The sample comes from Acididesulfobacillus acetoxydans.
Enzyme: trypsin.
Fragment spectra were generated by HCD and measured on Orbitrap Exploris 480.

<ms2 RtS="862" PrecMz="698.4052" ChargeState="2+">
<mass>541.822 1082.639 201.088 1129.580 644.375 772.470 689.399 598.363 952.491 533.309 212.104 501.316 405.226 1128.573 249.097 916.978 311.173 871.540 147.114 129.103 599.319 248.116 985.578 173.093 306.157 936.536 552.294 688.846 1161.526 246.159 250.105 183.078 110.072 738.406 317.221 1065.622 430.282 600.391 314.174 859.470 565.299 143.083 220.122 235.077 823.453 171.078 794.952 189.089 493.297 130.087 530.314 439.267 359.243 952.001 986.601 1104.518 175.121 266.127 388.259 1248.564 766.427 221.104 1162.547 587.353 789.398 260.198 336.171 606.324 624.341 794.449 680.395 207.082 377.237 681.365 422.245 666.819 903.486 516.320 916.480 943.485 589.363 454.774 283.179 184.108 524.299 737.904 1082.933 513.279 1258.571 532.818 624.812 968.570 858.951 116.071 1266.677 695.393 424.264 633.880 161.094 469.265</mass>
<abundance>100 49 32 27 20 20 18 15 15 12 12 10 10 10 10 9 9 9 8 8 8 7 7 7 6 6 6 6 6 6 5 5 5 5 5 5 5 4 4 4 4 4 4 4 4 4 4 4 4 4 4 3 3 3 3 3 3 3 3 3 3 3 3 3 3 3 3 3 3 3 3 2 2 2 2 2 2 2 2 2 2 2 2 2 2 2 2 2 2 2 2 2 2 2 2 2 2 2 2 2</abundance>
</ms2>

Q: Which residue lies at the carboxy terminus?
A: K = lysine.

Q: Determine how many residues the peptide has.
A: It contains 14 residues.

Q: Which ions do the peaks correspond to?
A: y1-18 = 129.103, y1-17 = 130.087, y1 = 147.114, a2 = 173.093, b2-18 = 183.078, PN-28 internal = 184.108, b2 = 201.088, PN internal = 212.104, y2 = 260.198, PNV internal = 311.173, b3 = 314.174, y3 = 317.221, y4 = 388.259, b8^2 = 405.226, PNVK internal = 439.267, y10^2 = 493.297, y5 = 516.320, y11-17^2 = 533.309, y11^2 = 541.822, y6 = 587.353, y12^2 = 598.363, b6-18 = 606.324, b6 = 624.341, y13^2 = 633.880, y7 = 644.375, precursor-18^2 = 689.399, y8 = 772.470, y9 = 871.540, y10-17 = 968.570, y10 = 985.578, y11-17 = 1065.622, y11 = 1082.639

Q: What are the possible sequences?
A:
1. EALPNVKGAQAGLK - 99%

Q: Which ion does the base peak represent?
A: The ion y11^2 accounts for m/z 541.822: the last 11 residues (PNVKGAQAGLK), charge 2+.

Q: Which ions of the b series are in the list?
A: b2, b3, b6 and b8.

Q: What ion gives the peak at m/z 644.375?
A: The identity of the m/z 644.375 peak is y7: the last 7 residues (GAQAGLK), charge 1+.